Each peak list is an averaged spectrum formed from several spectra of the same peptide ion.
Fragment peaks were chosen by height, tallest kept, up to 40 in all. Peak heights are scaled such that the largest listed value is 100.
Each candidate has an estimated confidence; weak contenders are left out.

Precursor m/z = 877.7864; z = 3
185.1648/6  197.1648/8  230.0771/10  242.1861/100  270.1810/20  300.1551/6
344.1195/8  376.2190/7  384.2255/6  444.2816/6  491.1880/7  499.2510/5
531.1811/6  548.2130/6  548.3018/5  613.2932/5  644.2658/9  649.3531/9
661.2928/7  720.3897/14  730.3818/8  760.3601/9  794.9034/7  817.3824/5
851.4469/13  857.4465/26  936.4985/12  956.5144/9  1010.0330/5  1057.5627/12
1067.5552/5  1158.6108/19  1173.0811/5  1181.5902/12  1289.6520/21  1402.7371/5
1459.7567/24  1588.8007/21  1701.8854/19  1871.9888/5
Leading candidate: [Carbamidomethyl]-VINDNFGIIEGLMTTVHATTATQK [0.99]
Matched intensity: 89%
Taxon: Escherichia coli
Order taken from the database: V1-I2, T20-A21, T22-K24
Identified fragments:
int ND 230.08
a(2) 242.19
b(2) 270.18
int IEG 300.16
int NDN 344.12
y(3) 376.22
b(3) 384.23
int NDNF 491.19
b(4) 499.25
y(5) 548.30
b(5) 613.29
y(6) 649.35
y(7) 720.39
y(14)(2+) 730.38
b(6) 760.36
y(15)(2+) 794.90
b(7) 817.38
y(16)(2+) 851.45
y(8) 857.45
y(18)(2+) 936.50
y(9) 956.51
y(19)(2+) 1010.03
y(10) 1057.56
y(11) 1158.61
y(22)-NH3(2+) 1173.08
y(22)(2+) 1181.59
y(12) 1289.65
y(13) 1402.74
y(14) 1459.76
y(15) 1588.80
y(16) 1701.89
y(18) 1871.99

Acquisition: This one is from Escherichia coli. Fragment ions were generated by HCD.